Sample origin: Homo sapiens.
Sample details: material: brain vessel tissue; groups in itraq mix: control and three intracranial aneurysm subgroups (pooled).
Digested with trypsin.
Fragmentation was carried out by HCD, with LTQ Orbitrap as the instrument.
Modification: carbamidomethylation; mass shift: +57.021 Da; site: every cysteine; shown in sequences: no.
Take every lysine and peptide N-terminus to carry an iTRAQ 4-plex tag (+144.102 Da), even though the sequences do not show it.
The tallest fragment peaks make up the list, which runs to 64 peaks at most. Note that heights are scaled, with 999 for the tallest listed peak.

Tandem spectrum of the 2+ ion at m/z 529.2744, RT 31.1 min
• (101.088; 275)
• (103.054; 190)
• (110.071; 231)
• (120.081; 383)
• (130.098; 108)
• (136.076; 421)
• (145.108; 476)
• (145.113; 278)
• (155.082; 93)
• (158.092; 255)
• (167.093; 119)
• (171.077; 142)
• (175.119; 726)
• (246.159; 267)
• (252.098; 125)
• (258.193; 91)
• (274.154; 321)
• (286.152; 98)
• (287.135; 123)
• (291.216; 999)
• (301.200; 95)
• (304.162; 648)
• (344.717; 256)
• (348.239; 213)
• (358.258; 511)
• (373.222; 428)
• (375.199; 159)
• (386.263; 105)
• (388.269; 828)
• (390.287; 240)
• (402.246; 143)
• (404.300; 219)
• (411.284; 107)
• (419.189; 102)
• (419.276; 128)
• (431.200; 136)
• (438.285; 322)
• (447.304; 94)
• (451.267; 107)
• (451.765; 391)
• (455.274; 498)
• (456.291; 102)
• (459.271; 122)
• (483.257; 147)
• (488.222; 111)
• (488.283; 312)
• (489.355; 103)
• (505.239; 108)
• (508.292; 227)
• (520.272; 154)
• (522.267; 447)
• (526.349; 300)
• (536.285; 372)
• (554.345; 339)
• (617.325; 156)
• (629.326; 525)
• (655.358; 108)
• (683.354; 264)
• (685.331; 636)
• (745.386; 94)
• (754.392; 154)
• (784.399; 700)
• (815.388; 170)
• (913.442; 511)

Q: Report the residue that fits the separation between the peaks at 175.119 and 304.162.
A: gap=129.043; residue=glutamate (E); residue mass=129.043

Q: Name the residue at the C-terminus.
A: R, that is, arginine.

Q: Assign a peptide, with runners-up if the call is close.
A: EVYFAER (confidence 99%)

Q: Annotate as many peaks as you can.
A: imm. F at 120.081, imm. Y at 136.076, cleaved tag at 145.108, y1-17 at 158.092, y1 at 175.119, a1 at 246.159, b1 at 274.154, y2-18 at 286.152, y2-17 at 287.135, y2 at 304.162, b2 at 373.222, y3 at 375.199, y4-17 at 505.239, a3 at 508.292, precursor-18^2+ at 520.272, y4 at 522.267, b3 at 536.285, a4 at 655.358, b4 at 683.354, y5 at 685.331, b5 at 754.392, y6 at 784.399

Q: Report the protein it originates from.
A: Cysteine-rich protein 1 (CRIP1, P50238), residues 10 to 16.

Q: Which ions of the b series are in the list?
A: b1, b2, b3, b4 and b5.

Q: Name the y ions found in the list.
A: y1, y2, y3, y4, y5 and y6.